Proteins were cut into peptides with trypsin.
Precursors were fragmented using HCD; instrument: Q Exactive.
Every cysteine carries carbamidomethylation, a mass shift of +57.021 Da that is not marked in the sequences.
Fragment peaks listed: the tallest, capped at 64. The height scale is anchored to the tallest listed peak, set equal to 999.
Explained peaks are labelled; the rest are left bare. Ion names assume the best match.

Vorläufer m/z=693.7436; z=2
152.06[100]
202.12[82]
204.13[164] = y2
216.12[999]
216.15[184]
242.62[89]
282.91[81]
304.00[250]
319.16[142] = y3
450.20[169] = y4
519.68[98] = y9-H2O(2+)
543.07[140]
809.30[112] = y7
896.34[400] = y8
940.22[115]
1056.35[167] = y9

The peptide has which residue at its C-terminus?
The residue is lysine (K).

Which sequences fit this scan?
GASDCSDDEMDGK (prob. 0.99)